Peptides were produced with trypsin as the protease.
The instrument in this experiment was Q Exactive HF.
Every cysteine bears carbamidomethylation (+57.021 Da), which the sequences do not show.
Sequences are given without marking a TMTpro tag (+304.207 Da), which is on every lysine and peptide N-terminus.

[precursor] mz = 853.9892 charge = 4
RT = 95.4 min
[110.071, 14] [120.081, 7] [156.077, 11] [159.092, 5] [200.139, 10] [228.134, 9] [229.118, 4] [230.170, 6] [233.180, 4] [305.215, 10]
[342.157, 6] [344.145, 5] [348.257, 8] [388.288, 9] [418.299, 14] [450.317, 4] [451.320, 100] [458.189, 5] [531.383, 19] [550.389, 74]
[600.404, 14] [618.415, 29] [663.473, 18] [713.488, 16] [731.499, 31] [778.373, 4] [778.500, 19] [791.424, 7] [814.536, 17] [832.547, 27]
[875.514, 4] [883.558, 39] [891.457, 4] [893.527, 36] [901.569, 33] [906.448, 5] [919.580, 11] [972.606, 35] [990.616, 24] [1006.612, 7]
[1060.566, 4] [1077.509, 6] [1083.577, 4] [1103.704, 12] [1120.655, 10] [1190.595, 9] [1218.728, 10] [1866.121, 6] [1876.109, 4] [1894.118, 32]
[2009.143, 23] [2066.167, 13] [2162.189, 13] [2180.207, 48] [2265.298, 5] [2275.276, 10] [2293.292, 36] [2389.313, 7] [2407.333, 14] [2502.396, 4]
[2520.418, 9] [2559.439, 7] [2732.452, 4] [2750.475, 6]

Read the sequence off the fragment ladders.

Precursor m/z 853.9892, charge 4+, neutral mass 3411.928 Da.

In the y series, reading runs from the C-terminus and begins at water plus a proton (19.018):
y1 451.320: +432.302 = K(+304.21)
y2 550.389: +99.069 = V
y3 663.473: +113.084 = L/I
y4 778.500: +115.027 = D
y5 893.527: +115.027 = D
y6 1006.612: +113.085 = L/I
y7 1120.655: +114.043 = N
Step from the final y ion to the whole peptide (MH+): 2292.28 = a stretch of undetermined residues

The b ladder begins at 1.007 (a proton) and is read from the N-terminus:
b1 418.299: +417.292 = L/I with the terminal +304.21
b2 531.383: +113.084 = L/I
b3 618.415: +87.032 = S
b4 731.499: +113.084 = L/I
b5 832.547: +101.048 = T
b6 919.580: +87.033 = S
b7 990.616: +71.036 = A
b8 1103.704: +113.088 = L/I
b9 1218.728: +115.024 = D
b(n) 1894.118: +675.390 = a stretch of undetermined residues
b(n) 2009.143: +115.025 = D
b(n) 2066.167: +57.024 = G
b(n) 2180.207: +114.040 = N
b(n) 2293.292: +113.085 = L/I
b(n) 2407.333: +114.041 = N
b(n) 2520.418: +113.085 = L/I
b(n) 2750.475: +230.057 = perhaps D + D
From the last b ion up to MH+ less water: 644.45 = a stretch of undetermined residues

The steps fix LLSLTSALD[675.390]DGNLNLDDLVK, where a mass stands for residues that they leave open. L is written for L/I.

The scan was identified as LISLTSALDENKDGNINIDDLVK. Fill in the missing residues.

Gap 675.390 -> ENK(+304.21) (675.388)
Total: 3411.928 Da calculated, 3411.928 Da from the precursor.

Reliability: 99%
Marked peaks:
internal NI-CO 200.139
internal NI 228.134
internal LD 229.118
cleaved tag 305.215
internal IDD 344.145
b1 418.299
y1 451.320
internal NIDD 458.189
b2 531.383
y2 550.389
b3-H2O 600.404
b3 618.415
y3 663.473
b4-H2O 713.488
b4 731.499
y4 778.500
internal DENK 791.424
b5-H2O 814.536
b5 832.547
y5-H2O 875.514
y5 893.527
b6-H2O 901.569
b6 919.580
b7-H2O 972.606
b7 990.616
y6 1006.612
b8 1103.704
y7 1120.655
b9 1218.728
a12 1866.121
b12-H2O 1876.109
b12 1894.118
b13 2009.143
b14 2066.167
b15-H2O 2162.189
b15 2180.207
a16 2265.298
b16-H2O 2275.276
b16 2293.292
b17-H2O 2389.313
b17 2407.333
b18-H2O 2502.396
b18 2520.418
b20-H2O 2732.452
b20 2750.475